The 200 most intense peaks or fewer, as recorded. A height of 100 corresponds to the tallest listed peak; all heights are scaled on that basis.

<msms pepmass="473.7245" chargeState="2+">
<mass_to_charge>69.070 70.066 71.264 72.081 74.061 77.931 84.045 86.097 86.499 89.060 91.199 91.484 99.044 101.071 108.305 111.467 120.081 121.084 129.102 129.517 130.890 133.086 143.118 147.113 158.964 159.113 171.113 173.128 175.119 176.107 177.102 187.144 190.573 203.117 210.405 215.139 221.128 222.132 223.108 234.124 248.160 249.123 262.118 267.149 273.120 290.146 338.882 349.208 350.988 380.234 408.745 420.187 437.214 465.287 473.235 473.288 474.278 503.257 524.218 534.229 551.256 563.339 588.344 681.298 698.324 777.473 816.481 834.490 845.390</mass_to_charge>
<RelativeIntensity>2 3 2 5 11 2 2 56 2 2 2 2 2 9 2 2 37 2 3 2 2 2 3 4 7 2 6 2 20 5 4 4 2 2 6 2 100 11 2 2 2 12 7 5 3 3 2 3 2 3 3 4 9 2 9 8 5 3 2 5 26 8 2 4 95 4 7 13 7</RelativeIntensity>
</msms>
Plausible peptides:
- TFFNFDR (confidence 99%)
Chemical formula: C45H59N11O12 | Monoisotopic mass: 945.4345 Da | Precursor error: -0.0 ppm | Explained intensity: 61% | Cleavages seen: 6 of 6 | Protein match: Stomatin-like protein (NVIE_014050, A0A060HG84) | Protein's organism: Nitrososphaera viennensis | Measured neutral mass: 945.434 Da
Matched peaks: 74.06 (a1); 120.08 (imm F); 121.08 (imm F iso1); 175.12 (y1); 221.13 (a2); 222.13 (a2 iso1); 234.12 (int FN-CO); 249.12 (b2); 262.12 (int FN); 273.12 (y2-NH3); 290.15 (y2); 420.19 (y3-NH3); 437.21 (y3); 534.23 (y4-NH3); 551.26 (y4); 681.30 (y5-NH3); 698.32 (y5); 845.39 (y6)

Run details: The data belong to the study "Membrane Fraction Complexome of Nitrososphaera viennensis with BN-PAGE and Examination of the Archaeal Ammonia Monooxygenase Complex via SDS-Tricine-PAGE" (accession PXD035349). The sample derives from Nitrososphaera viennensis EN76. Conditions of this sample: strain: EN76; material: membrane fraction; medium: freshwater medium with ammonium chloride and pyruvate; setting: continuous bioreactor culture; extract: n-dodecyl-beta-D-maltoside solubilised membrane proteins, gel bands. The enzyme used for digestion was trypsin. The experiment used Q Exactive HF as its mass spectrometer. Charge deconvolution was applied to those fragments whose charge was readable.